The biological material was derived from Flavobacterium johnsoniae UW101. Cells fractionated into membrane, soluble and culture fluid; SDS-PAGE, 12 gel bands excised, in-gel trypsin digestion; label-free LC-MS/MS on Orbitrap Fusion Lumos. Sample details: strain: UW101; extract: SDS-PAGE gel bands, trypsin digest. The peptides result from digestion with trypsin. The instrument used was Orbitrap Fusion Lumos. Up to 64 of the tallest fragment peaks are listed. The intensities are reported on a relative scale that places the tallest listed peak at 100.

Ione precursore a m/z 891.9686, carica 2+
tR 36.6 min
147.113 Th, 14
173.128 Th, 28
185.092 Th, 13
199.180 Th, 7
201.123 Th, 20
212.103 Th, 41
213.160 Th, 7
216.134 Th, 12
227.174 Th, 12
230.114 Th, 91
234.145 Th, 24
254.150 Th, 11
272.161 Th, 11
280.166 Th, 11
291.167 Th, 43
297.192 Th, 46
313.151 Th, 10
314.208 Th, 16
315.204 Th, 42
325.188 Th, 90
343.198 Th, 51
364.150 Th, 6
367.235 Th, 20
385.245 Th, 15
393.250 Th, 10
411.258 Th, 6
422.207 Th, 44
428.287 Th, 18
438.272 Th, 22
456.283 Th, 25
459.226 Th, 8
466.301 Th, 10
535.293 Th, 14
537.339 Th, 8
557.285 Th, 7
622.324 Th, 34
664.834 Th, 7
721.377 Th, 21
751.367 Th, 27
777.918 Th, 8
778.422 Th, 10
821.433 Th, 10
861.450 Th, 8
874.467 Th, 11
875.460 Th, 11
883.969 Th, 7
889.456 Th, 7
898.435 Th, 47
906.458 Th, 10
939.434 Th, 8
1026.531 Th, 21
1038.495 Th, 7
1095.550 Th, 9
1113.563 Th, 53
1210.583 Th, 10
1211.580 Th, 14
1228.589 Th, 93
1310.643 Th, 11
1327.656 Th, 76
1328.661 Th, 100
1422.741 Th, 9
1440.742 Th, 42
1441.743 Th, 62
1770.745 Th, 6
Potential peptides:
- AASILVDSKFESIMGSK: 0.99
PTMs: none
Intensity explained: 83%
Organism: Flavobacterium johnsoniae
Neutral mass: 1781.923 Da
Identified fragments:
147.113 → y1
173.128 → internal SI-CO
199.180 → internal IL-CO
201.123 → internal SI
212.103 → b3-H2O
213.160 → internal LV
216.134 → y2-H2O
227.174 → internal IL
230.114 → b3
234.145 → y2
254.150 → internal ASI-H2O
272.161 → internal ASI
291.167 → y3
314.208 → internal SIL
315.204 → a4
325.188 → b4-H2O
343.198 → b4
364.150 → internal FES
385.245 → internal ASIL
422.207 → y4
428.287 → a5
438.272 → b5-H2O
456.283 → b5
535.293 → y5
537.339 → b6-H2O
557.285 → y10(2+)
622.324 → y6
751.367 → y7
898.435 → y8
1026.531 → y9
1095.550 → y10-H2O
1113.563 → y10
1210.583 → y11-H2O
1211.580 → y11-H2O M+1
1228.589 → y11
1310.643 → y12-NH3
1327.656 → y12
1328.661 → y12 M+1
1422.741 → y13-H2O
1440.742 → y13
1441.743 → y13 M+1